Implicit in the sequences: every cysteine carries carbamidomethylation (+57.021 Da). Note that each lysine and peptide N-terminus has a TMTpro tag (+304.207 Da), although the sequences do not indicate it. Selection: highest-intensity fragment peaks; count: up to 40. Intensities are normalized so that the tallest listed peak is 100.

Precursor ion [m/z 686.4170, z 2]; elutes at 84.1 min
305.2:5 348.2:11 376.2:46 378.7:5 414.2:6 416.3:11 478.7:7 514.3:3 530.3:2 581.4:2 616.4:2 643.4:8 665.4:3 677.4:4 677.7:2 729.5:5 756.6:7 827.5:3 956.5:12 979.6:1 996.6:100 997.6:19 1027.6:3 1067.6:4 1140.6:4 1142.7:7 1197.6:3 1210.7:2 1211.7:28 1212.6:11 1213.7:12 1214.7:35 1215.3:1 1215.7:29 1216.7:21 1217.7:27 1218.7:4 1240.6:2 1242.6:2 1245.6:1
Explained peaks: 348.2 a1 | 376.2 b1 | 416.3 y4 | 530.3 b3 | 616.4 y6 | 643.4 b4 | 677.4 prec-H2O++ | 729.5 y7 | 756.6 b5 | 827.5 b6 | 956.5 b7 | 979.6 y10-NH3 | 996.6 y10 | 997.6 y10 iso1 | 1027.6 b8 | 1140.6 b9 | 1197.6 b10
Assignment: APGIIAEALGR
Probability correct: 0.99
Mods: only the fixed ones; Molecular formula: C55[13C]7H107N15[15N]2O17; Precursor error: -0.9 ppm; Observed mass: 1370.819 Da

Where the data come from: Species sampled: Streptomyces formicae. Recorded for this sample: material: whole-cell biomass; medium: SFM agar; time: 5 days growth. The enzyme used for digestion was trypsin. Measured on Orbitrap Eclipse (CID). Fragment masses are of low resolution, good to about 0.5 m/z.